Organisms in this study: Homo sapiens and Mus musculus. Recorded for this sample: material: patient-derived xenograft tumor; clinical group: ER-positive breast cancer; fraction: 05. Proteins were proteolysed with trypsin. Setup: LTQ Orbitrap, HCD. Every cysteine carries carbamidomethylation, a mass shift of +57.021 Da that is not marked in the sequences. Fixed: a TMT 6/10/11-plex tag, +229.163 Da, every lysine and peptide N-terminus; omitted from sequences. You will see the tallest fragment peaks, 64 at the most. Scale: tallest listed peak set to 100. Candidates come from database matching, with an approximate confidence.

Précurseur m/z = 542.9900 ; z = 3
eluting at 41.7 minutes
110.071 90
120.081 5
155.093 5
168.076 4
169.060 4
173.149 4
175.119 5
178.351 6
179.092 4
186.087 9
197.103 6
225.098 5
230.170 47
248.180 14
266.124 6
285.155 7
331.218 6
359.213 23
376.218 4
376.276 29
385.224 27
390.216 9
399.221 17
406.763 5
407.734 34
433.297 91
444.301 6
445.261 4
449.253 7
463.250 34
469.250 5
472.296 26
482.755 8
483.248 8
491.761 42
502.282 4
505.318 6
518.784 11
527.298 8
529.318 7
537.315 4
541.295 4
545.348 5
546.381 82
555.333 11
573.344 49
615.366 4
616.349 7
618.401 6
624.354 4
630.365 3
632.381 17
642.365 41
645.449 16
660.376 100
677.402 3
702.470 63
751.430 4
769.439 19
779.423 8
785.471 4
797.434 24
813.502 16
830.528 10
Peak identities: 110.071 imm. H, 186.087 internal QG, 197.103 internal SH-CO, 225.098 internal SH, 230.170 whole tag, 266.124 internal HQ, 285.155 internal QGV, 331.218 a1, 359.213 b1, 376.276 y1, 390.216 b5-H2O++, 399.221 b5++, 433.297 y2, 444.301 a2, 463.250 b6++, 472.296 b2, 482.755 b7-H2O++, 483.248 b7-NH3++, 491.761 b7++, 537.315 p-NH3+++, 541.295 b8++, 545.348 a3, 546.381 y3, 555.333 b3-H2O, 573.344 b3, 632.381 a4, 642.365 b4-H2O, 645.449 y4, 660.376 b4, 702.470 y5, 769.439 a5, 779.423 b5-H2O, 797.434 b5, 813.502 y6-NH3, 830.528 y6
Match: ELTSHQGVLGK (confidence 99%)
PTMs: only the fixed ones
Molecular formula: C66[13C]8H125N17[15N]2O21
Calculated monoisotopic mass: 1625.9507 Da
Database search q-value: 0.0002
Source protein: Leucine-rich melanocyte differentiation-associated protein (LRMDA, Q9H2I8)
Observed mass: 1625.948 Da